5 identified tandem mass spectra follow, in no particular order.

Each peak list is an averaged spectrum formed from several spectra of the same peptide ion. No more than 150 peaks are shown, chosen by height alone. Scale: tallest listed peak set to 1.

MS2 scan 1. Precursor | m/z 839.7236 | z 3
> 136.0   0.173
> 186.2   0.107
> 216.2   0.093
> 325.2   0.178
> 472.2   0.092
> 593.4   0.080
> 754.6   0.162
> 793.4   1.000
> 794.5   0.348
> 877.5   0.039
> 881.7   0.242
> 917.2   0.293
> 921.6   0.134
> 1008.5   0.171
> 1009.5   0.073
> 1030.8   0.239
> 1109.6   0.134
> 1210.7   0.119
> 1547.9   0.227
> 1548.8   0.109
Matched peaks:
793.4 → y7
921.6 → y8 +K
1008.5 → y9 +S
1109.6 → y10 +T
1210.7 → y11 +T
1547.9 → y14 +YSS
881.7 → y16++ +DV
917.2 → y17++ +A
1030.8 → y19++ +LN
136.0 → imm Y
794.5 → y7 isotope
1009.5 → y9 isotope
1548.8 → y14 isotope
Candidates:
* VTC(+57.02)PLNADVYSSTTSKPSDGDFR, 0.90
PTMs: carbamidomethylation on C3 | Theoretical neutral mass: 2516.1489 Da

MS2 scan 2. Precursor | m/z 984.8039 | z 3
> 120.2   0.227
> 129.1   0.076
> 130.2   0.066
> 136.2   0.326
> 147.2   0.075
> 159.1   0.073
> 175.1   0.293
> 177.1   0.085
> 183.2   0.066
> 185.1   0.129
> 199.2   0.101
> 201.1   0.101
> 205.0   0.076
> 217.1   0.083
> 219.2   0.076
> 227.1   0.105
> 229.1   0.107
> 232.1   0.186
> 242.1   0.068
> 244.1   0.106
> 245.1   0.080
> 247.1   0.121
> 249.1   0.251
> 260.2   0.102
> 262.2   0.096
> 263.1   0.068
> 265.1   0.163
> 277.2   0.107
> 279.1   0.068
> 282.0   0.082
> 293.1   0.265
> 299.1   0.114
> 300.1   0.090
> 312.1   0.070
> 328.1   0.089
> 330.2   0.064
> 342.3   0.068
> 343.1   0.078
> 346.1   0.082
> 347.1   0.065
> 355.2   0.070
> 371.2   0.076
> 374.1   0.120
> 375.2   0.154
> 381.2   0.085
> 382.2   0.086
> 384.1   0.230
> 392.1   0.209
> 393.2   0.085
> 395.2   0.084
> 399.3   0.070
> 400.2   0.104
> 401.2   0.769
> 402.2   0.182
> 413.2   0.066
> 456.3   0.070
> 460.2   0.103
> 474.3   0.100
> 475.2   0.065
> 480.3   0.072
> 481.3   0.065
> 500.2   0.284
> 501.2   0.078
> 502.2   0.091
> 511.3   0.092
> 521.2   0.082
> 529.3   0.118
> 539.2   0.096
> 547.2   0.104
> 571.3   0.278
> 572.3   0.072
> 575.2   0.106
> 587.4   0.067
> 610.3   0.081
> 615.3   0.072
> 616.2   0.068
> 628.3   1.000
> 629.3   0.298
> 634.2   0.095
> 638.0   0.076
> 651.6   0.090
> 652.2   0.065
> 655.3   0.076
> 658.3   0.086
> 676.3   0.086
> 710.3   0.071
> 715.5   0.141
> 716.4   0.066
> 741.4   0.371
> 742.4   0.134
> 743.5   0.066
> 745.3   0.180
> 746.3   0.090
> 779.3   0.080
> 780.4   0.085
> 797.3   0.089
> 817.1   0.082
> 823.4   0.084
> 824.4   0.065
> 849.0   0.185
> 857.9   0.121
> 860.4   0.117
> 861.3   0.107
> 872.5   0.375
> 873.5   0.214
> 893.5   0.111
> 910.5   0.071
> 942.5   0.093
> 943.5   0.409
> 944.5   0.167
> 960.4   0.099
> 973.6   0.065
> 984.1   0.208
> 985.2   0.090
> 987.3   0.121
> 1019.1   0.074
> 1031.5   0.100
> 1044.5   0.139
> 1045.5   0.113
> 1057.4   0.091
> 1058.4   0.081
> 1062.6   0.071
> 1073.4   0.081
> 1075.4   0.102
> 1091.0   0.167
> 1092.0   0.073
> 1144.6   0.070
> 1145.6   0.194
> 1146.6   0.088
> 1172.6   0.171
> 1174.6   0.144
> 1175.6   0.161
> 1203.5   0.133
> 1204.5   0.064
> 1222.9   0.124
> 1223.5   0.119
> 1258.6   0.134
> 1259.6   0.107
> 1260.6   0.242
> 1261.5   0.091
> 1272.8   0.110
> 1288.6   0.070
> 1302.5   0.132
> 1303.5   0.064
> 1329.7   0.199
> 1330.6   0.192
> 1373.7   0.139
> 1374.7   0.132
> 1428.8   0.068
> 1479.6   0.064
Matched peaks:
175.1 → y1 +R
401.2 → y3 +PE
500.2 → y4 +V
571.3 → y5 +A
628.3 → y6 +G
741.4 → y7 +L
371.2 → y7++
872.5 → y8 +M
943.5 → y9 +A
1044.5 → y10 +T
1145.6 → y11 +T
1260.6 → y12 +D
1373.7 → y13 +L
277.2 → b2 +YI
374.1 → b3 +P
575.2 → b5 +SN
676.3 → b6 +T
823.4 → b7 +F
910.5 → b8 +S
1073.4 → b9 +Y
610.3 → y6-H2O
658.3 → b6-H2O
249.1 → a2
346.1 → a3
120.2 → imm F
136.2 → imm Y
402.2 → y3 isotope
501.2 → y4 isotope
572.3 → y5 isotope
629.3 → y6 isotope
742.4 → y7 isotope
873.5 → y8 isotope
944.5 → y9 isotope
1045.5 → y10 isotope
1146.6 → y11 isotope
1261.5 → y12 isotope
1374.7 → y13 isotope
Candidates:
* YIPSNTFSYYDQ(+0.98)VLDTTAMLGAVPER, 0.99
PTMs: deamidation on Q12 | Theoretical neutral mass: 2951.3899 Da

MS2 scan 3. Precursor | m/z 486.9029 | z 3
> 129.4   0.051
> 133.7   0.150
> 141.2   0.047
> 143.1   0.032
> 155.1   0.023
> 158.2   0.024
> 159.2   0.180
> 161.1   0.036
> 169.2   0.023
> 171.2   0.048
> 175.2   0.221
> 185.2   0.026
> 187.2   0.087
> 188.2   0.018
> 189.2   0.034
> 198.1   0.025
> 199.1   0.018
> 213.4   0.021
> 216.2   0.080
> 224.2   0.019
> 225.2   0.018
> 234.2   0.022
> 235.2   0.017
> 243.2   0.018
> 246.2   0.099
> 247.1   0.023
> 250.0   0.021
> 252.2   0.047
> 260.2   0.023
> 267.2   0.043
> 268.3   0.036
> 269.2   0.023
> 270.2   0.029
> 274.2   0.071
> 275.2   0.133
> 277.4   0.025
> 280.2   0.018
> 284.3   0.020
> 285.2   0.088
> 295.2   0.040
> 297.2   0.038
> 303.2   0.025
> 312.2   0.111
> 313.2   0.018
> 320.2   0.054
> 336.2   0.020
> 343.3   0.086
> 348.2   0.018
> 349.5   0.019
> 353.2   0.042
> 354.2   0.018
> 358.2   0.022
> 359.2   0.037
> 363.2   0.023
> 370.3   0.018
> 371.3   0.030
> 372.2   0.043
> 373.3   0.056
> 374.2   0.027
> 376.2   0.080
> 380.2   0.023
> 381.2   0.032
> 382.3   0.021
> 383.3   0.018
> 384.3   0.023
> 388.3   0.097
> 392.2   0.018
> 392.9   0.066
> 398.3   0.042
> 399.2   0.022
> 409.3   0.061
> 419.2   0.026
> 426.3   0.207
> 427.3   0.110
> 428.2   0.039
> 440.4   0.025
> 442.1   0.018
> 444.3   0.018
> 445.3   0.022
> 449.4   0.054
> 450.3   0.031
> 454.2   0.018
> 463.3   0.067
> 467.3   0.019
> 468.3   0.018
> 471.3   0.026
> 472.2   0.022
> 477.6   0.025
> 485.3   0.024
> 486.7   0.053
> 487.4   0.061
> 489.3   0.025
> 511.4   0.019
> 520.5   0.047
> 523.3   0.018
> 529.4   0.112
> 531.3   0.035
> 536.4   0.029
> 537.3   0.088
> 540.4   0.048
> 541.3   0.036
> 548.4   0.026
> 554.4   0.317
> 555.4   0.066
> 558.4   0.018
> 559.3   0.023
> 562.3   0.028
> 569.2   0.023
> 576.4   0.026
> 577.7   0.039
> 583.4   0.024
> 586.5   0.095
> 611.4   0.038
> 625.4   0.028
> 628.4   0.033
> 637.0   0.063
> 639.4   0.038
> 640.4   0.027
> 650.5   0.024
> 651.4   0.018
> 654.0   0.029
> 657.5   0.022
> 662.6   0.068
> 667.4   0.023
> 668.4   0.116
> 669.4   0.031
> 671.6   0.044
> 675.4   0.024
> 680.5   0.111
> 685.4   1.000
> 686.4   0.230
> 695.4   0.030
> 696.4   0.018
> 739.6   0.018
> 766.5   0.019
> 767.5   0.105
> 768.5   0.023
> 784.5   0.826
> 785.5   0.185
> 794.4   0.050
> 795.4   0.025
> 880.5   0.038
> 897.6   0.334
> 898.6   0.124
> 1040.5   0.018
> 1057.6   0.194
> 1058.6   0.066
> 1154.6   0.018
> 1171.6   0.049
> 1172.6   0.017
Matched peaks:
175.2 → y1 +R
312.2 → y2 +H
426.3 → y3 +N
554.4 → y4 +Q
685.4 → y5 +M
343.3 → y5++
784.5 → y6 +V
897.6 → y7 +L
1057.6 → y8 +C(+57.02)
529.4 → y8++
1171.6 → y9 +N
586.5 → y9++
680.5 → y11++ +ST
187.2 → b2 +VS
562.3 → b5 +TNC(+57.02)
675.4 → b6 +L
537.3 → y4-NH3
667.4 → y5-H2O
668.4 → y5-NH3
767.5 → y6-NH3
169.2 → b2-H2O
270.2 → b3-H2O
159.2 → a2
260.2 → a3
555.4 → y4 isotope
669.4 → y5-NH3 isotope
686.4 → y5 isotope
768.5 → y6-NH3 isotope
785.5 → y6 isotope
898.6 → y7 isotope
1058.6 → y8 isotope
1172.6 → y9 isotope
Candidates:
* VSTNC(+57.02)LVMQNHR, 0.99
PTMs: carbamidomethylation on C5 | Theoretical neutral mass: 1457.6868 Da

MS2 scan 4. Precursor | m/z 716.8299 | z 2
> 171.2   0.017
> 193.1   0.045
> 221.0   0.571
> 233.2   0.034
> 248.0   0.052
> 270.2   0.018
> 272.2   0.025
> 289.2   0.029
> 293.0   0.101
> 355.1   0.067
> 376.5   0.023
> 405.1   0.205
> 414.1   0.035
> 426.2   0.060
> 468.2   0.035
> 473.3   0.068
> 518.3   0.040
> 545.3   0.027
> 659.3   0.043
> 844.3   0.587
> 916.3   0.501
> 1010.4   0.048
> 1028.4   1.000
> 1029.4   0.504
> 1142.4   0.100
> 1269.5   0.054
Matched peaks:
844.3 → y7
1028.4 → y9 +LA
1269.5 → y12 +GAI
221.0 → b2 +YG
405.1 → b4 +AI
518.3 → b5 +L
1010.4 → y9-H2O
659.3 → b7-NH3
193.1 → a2
1029.4 → y9 isotope
Candidates:
* YGAILASC(+57.02)SYDGR, 0.90
PTMs: carbamidomethylation on C8 | Theoretical neutral mass: 1431.6453 Da

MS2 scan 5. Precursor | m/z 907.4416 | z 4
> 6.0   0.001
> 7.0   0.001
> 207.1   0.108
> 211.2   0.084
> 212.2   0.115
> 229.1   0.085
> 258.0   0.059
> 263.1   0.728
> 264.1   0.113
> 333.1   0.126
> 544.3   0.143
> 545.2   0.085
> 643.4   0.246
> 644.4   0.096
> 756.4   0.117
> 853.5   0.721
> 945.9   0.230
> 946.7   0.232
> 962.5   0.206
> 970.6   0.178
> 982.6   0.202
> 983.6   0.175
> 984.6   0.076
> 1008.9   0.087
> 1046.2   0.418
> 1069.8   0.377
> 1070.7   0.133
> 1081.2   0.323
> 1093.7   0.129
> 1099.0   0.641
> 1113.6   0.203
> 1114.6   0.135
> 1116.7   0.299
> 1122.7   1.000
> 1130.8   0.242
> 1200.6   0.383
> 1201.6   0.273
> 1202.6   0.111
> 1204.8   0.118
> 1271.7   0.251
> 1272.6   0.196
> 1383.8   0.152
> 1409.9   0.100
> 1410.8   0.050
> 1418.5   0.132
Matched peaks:
544.3 → y5
643.4 → y6 +V
756.4 → y7 +I
853.5 → y8 +P
982.6 → y9 +E
1113.6 → y10 +M
1200.6 → y11 +S
1271.7 → y12 +A
1081.2 → y19++
1130.8 → y20++ +V
1418.5 → y25++
1046.2 → y28+++ +NDA
1069.8 → y29+++ +A
1122.7 → y31+++ +AS
263.1 → b2 +VY
211.2 → b4++ +AS
945.9 → b17++ or y25+++
644.4 → y6 isotope
1114.6 → y10 isotope
1201.6 → y11 isotope
1272.6 → y12 isotope
Candidates:
* VYASANDAAENNFVTHWLNTHASMEPIVIAANR, 0.90
PTMs: none | Theoretical neutral mass: 3625.7372 Da

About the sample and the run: The sample was prepared from Zea mays. Fragmented using HCD. Low-resolution MS/MS; allow 0.5 m/z on fragment masses.